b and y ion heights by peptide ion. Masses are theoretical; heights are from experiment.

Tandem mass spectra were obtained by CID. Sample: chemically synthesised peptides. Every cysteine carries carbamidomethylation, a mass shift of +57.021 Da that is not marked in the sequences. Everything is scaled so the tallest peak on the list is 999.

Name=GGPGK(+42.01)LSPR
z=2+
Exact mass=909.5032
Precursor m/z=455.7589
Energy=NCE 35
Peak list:
175.1190;20 y1 | 269.1244;20 b4 | 272.1717;180 y2
321.7003;10 y5²⁺ | 359.2037;310 y3 | 398.7374;999 y7²⁺
427.2481;80 y8²⁺ | 439.2299;300 b5 | 472.2878;380 y4
552.3140;230 b6 | 639.3461;110 b7 | 642.3933;170 y5
699.4148;40 y6

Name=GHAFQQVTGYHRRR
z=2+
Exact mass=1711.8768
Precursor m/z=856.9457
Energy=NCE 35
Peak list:
669.3104;38 b6 | 691.8392;38 b12²⁺ | 724.3869;38 y11²⁺
759.9055;38 y12²⁺ | 768.3787;38 b7 | 769.8898;538 b13²⁺
828.4349;423 y13²⁺ | 1089.5112;38 b10 | 1226.5702;38 b11
1382.6713;115 b12 | 1538.7723;999 b13

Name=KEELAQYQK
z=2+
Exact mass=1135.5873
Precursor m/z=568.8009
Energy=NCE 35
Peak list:
258.1448;150 b2 | 275.1714;80 y2 | 350.1872;20 b6²⁺
387.1874;70 b3 | 431.7189;30 b7²⁺ | 438.2347;250 y3
440.2322;30 y7²⁺ | 500.2715;140 b4 | 637.3304;430 y5
699.3672;240 b6 | 750.4145;310 y6 | 862.4305;220 b7
879.4570;739 y7 | 990.4891;350 b8 | 1008.4996;999 y8

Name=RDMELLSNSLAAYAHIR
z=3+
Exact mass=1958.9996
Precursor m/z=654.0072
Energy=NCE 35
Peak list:
213.1346;10 y3²⁺ | 248.6532;20 y4²⁺ | 272.1353;30 b2
288.2030;50 y2 | 330.1848;60 y5²⁺ | 365.7034;100 y6²⁺
379.6969;30 b6²⁺ | 401.2219;150 y7²⁺ | 423.2129;40 b7²⁺
425.2619;190 y3 | 457.7640;80 y8²⁺ | 480.2344;20 b8²⁺
496.2990;380 y4 | 501.2800;100 y9²⁺ | 523.7504;340 b9²⁺
532.2184;60 b4 | 558.3015;70 y10²⁺ | 580.2924;60 b10²⁺
601.8174;120 y11²⁺ | 615.8110;120 b11²⁺ | 645.3025;210 b5
659.3624;280 y5 | 714.9016;20 y13²⁺ | 730.3995;719 y6
732.8612;70 b13²⁺ | 758.3865;370 b6 | 768.3798;30 b14²⁺
801.4366;999 y7 | 836.9092;150 b15²⁺ | 844.9431;20 y15²⁺
845.4186;120 b7 | 893.4512;150 b16²⁺ | 902.4565;20 y16²⁺
914.5207;170 y8 | 959.4615;90 b8 | 1001.5527;50 y9
1046.4935;220 b9 | 1115.5956;20 y10 | 1159.5776;80 b10
1202.6277;20 y11 | 1230.6147;40 b11 | 1301.6519;60 b12
1535.7522;10 b14

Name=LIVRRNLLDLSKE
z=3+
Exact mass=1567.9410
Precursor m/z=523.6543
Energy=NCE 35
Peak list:
227.1754;15 b2 | 276.1554;59 y2 | 319.7267;29 b5²⁺
363.1874;29 y3 | 376.7481;73 b6²⁺ | 409.2369;15 y7²⁺
433.2902;15 b7²⁺ | 466.2584;29 y8²⁺ | 476.2715;132 y4
482.3449;15 b4 | 489.8322;44 b8²⁺ | 547.3456;999 b9²⁺
591.2985;59 y5 | 603.8877;220 b10²⁺ | 638.4460;294 b5
647.4037;779 b11²⁺ | 671.8937;29 y11²⁺ | 704.3825;15 y6
711.4512;911 b12²⁺

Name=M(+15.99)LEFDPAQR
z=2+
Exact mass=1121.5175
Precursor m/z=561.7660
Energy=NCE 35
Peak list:
175.1190;20 y1 | 261.1267;440 b2 | 303.1775;30 y2
374.2146;30 y3 | 390.1693;599 b3 | 471.2674;879 y4
537.2377;160 b4 | 586.2944;370 y5 | 652.2647;430 b5
733.3628;999 y6 | 820.3546;20 b7 | 862.4053;749 y7
948.4131;60 b8 | 975.4894;40 y8

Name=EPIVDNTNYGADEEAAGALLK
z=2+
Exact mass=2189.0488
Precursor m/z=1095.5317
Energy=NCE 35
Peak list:
373.2809;70 y3 | 439.2551;20 b4 | 444.3181;40 y4
501.3395;150 y5 | 508.7666;20 y10²⁺ | 544.2852;20 y11²⁺
572.3766;100 y6 | 643.4138;110 y7 | 668.3250;10 b6
769.3727;20 b7 | 772.4564;100 y8 | 818.8943;30 y16²⁺
876.4078;30 y17²⁺ | 883.4156;60 b8 | 901.4989;180 y9
925.9420;140 y18²⁺ | 982.4840;50 y19²⁺ | 1016.5259;300 y10
1031.0104;80 y20²⁺ | 1046.4789;90 b9 | 1087.5630;80 y11
1144.5845;999 y12 | 1174.5375;40 b11 | 1289.5645;40 b12
1307.6478;400 y13 | 1421.6907;260 y14 | 1522.7384;170 y15
1547.6497;20 b14 | 1618.6868;20 b15 | 1636.7812;150 y16
1689.7239;30 b16 | 1751.8082;150 y17 | 1817.7825;10 b18
1850.8767;40 y18 | 1930.8665;20 b19

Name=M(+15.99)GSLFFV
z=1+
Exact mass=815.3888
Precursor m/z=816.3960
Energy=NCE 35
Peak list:
265.1547;20 y2 | 292.0962;40 b3 | 405.1802;120 b4
412.2231;70 y3 | 525.3071;100 y4 | 552.2487;999 b5
612.3392;30 y5 | 669.3607;20 y6 | 699.3171;879 b6

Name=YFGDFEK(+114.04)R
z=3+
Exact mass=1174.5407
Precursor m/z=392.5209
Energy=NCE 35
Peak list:
175.1190;90 y1 | 209.1321;50 y2²⁺ | 273.6534;90 y3²⁺
311.1390;240 b2 | 347.1876;639 y4²⁺ | 368.1605;110 b3
404.7010;150 y5²⁺ | 417.2568;250 y2 | 433.2118;999 y6²⁺
483.1874;190 b4 | 501.2218;20 b7²⁺ | 506.7460;569 y7²⁺
546.2994;100 y3 | 630.2559;70 b5 | 693.3679;40 y4
759.2985;20 b6

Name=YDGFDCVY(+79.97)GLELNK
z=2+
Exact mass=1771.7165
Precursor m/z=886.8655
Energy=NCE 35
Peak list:
261.1557;110 y2 | 279.0975;60 b2 | 336.1190;60 b3
374.2398;330 y3 | 458.7124;100 y7²⁺ | 483.1874;120 b4
503.2824;509 y4 | 508.2466;10 y8²⁺ | 588.2620;110 y9²⁺
598.2144;320 b5 | 616.3665;140 y5 | 645.7755;150 y10²⁺
673.3879;779 y6 | 719.3096;100 y11²⁺ | 747.8204;480 y12²⁺
758.2450;150 b6 | 805.3339;100 y13²⁺ | 857.3134;400 b7
916.4176;999 y7 | 1015.4860;450 y8 | 1100.3431;300 b8
1157.3645;190 b9 | 1175.5166;619 y9 | 1270.4486;210 b10
1290.5436;699 y10 | 1399.4912;300 b11 | 1437.6119;80 y11
1494.6334;110 y12 | 1512.5753;150 b12 | 1609.6604;20 y13
1626.6182;150 b13

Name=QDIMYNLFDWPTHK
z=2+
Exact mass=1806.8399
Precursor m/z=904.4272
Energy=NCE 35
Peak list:
284.1717;40 y2 | 357.1768;100 b3 | 385.2194;30 y3
465.7271;40 y7²⁺ | 482.2722;450 y4 | 488.2173;60 b4
522.2691;50 y8²⁺ | 651.2807;100 b5 | 660.8222;60 y10²⁺
668.3515;999 y5 | 726.3425;120 y11²⁺ | 765.3236;100 b6
783.3784;669 y6 | 831.3745;110 b13²⁺ | 840.3979;110 y13²⁺
878.4077;160 b7 | 930.4468;390 y7 | 1025.4761;70 b8
1043.5309;190 y8 | 1140.5031;370 b9 | 1157.5739;380 y9
1320.6372;280 y10 | 1326.5823;130 b10 | 1423.6351;10 b11
1451.6776;190 y11 | 1524.6827;20 b12 | 1564.7617;40 y12
1661.7417;20 b13 | 1679.7887;20 y13

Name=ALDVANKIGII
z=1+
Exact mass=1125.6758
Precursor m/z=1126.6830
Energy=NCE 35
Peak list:
470.2609;20 b5 | 543.3865;30 y5 | 584.3038;60 b6
657.4294;40 y6 | 712.3988;120 b7 | 728.4665;30 y7
825.4828;689 b8 | 827.5349;90 y8 | 882.5043;150 b9
942.5618;20 y9 | 995.5884;999 b10